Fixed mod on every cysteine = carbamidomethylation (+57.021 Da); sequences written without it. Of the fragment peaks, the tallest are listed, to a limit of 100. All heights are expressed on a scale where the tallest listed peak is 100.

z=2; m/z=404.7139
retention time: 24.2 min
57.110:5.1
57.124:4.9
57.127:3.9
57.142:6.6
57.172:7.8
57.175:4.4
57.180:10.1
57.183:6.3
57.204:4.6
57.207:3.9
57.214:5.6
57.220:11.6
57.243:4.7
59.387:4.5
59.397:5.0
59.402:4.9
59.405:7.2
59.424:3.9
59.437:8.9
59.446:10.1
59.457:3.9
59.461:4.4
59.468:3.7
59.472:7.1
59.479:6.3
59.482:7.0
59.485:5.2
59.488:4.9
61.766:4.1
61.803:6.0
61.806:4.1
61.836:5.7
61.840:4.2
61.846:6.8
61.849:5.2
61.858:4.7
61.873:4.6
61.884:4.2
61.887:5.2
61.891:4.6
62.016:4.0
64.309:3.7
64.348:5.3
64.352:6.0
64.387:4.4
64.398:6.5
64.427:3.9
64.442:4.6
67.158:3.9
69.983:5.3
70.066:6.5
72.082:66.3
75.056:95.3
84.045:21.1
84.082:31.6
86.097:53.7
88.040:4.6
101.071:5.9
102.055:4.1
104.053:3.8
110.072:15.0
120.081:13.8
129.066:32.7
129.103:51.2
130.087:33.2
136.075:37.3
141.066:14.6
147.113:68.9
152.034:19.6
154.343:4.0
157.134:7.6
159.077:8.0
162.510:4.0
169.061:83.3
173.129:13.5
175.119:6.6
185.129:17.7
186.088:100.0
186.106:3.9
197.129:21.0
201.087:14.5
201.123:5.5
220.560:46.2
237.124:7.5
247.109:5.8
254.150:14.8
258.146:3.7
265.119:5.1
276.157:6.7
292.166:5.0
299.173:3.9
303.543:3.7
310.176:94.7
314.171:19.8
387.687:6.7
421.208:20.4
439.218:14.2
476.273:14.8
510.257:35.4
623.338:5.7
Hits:
1. GQIAEYK [99%]
Cleavages seen: 5 of 6; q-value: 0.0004
Fragment ions: immonium E-H2O at 84.05, immonium K-NH3 at 84.08, immonium L/I at 86.10, immonium Q at 101.07, immonium E at 102.06, y1-H2O at 129.10, y1-NH3 at 130.09, immonium Y at 136.08, y1 at 147.11, b2-NH3 at 169.06, b2 at 186.09, y2-H2O at 292.17, b3 at 299.17, y2 at 310.18, internal-IAE at 314.17, y3-H2O at 421.21, y3 at 439.22, y4 at 510.26, y5 at 623.34

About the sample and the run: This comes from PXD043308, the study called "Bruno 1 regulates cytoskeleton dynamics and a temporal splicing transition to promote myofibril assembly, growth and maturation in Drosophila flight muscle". The origin of the sample is Drosophila melanogaster. The sample: material: flight muscle. Proteolysis was carried out with trypsin. Instrument = Q Exactive HF; fragmentation = HCD.